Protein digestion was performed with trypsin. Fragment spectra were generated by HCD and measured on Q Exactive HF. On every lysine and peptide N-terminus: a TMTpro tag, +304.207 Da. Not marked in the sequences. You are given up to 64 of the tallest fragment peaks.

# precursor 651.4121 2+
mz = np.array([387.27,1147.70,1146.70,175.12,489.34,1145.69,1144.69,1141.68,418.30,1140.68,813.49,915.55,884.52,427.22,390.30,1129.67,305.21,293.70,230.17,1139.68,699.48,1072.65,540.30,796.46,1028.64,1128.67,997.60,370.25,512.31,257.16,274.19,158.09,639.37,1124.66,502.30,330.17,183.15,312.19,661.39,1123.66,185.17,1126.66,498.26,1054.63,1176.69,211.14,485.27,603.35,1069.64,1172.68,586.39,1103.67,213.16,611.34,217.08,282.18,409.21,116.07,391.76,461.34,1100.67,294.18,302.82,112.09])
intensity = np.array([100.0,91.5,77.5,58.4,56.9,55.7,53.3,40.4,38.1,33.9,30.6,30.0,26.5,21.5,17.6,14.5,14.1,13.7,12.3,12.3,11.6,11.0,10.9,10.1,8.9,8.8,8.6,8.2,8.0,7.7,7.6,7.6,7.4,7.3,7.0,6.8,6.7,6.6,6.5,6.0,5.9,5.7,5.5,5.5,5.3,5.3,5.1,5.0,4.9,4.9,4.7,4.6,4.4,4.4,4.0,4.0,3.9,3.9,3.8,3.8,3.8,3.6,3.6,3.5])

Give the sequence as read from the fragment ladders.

The precursor at m/z 651.4121, charge 2+, has a neutral mass of 1300.810 Da.

y series read C-terminus first; origin at water plus a proton (19.018):
y1 175.12: +156.10 = R
y2 274.19: +99.07 = V
y3 387.27: +113.08 = L/I
y4 502.30: +115.03 = D
y5 603.35: +101.05 = T
y7 813.49: +210.14 = perhaps L/I + P (order unknown)
y8 884.52: +71.03 = A
The whole peptide (MH+) lies 417.30 above the last y ion, matching L/I with the terminal +304.21

From a start of one proton (1.007), the b ions read from the N-terminal end:
b1 418.30: +417.29 = L/I with the terminal +304.21
b2 489.34: +71.04 = A
b3 586.39: +97.05 = P
b4 699.48: +113.09 = L/I
b6 915.55: +216.07 = perhaps D + T, or E + S (order unknown)
b7 1028.64: +113.09 = L/I
Remaining mass between the last b ion and MH+ - H2O: 255.17 = perhaps R + V (order unknown)

The assignment is LAPITDLVR, and calculation gives its mass as 1300.804 Da. Caveat: nothing in these steps tells L from I.

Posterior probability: 0.99
Identified fragments: 112.09 = imm. R-NH3, 158.09 = y(1)-NH3, 175.12 = y(1), 183.15 = internal-PI-CO, 185.17 = internal-LV-CO, 211.14 = internal-PI, 213.16 = internal-LV, 217.08 = internal-TD, 257.16 = y(2)-NH3, 274.19 = y(2), 282.18 = internal-API, 294.18 = internal-PIT-H2O, 305.21 = cleaved tag, 312.19 = internal-PIT, 330.17 = internal-ITD, 370.25 = y(3)-NH3, 387.27 = y(3), 390.30 = a(1), 418.30 = b(1), 427.22 = internal-PITD, 461.34 = a(2), 485.27 = y(4)-NH3, 489.34 = b(2), 502.30 = y(4), 540.30 = internal-PITDL, 586.39 = b(3), 603.35 = y(5), 639.37 = internal-PITDLV, 699.48 = b(4), 796.46 = y(7)-NH3, 813.49 = y(7), 884.52 = y(8), 915.55 = b(6), 1028.64 = b(7)